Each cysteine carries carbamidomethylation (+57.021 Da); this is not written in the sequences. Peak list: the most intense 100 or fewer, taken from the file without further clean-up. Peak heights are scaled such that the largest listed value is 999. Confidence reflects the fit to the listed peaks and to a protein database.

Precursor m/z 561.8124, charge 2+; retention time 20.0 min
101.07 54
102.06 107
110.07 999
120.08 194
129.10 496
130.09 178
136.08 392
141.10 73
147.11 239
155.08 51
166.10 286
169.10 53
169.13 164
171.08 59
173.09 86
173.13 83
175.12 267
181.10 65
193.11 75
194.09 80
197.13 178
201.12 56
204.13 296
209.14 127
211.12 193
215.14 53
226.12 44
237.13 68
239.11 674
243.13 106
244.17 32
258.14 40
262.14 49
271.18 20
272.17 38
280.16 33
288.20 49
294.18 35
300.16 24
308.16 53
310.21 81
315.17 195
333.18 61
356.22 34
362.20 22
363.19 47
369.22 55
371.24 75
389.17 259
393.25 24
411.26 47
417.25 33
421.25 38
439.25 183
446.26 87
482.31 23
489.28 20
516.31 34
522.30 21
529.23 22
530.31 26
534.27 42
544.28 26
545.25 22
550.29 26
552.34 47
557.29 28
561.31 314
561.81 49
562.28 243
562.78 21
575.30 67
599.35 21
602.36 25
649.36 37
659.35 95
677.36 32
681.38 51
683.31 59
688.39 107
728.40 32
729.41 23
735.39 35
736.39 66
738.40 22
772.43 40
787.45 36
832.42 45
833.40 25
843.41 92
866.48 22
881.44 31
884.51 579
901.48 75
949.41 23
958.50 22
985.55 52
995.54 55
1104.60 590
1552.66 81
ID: HTPVLELEGK, almost certain, 99%
Modified residues: none | Calculated mass: 1121.6081 Da | Precursor error: +1.9 ppm | Share of listed intensity explained: 48% | Bond coverage: 9 of 9 | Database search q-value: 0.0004 | Taxon: Mus musculus | Measured neutral mass: 1121.610 Da
Interpreted peaks: 102.06 (immonium E), 110.07 (immonium H), 129.10 (y1-H2O), 130.09 (y1-NH3), 147.11 (y1), 204.13 (y2), 211.12 (a2), 239.11 (b2), 300.16 (LEG internal), 310.21 (PVL internal), 315.17 (y3-H2O), 333.18 (y3), 356.22 (LEL internal), 411.26 (TPVL internal), 439.25 (PVLE internal), 446.26 (y4), 530.31 (b5-H2O), 552.34 (PVLEL internal), 557.29 (y5-H2O), 561.81 (precursor++), 575.30 (y5), 659.35 (b6-H2O), 677.36 (b6), 681.38 (PVLELE internal), 688.39 (y6), 772.43 (b7-H2O), 787.45 (y7), 884.51 (y8), 901.48 (b8-H2O), 958.50 (b9-H2O), 985.55 (y9)

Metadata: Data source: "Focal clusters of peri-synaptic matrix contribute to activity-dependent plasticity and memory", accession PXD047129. The sample was prepared from Mus musculus. For digestion, trypsin was used. Spectra were acquired on Q Exactive HF.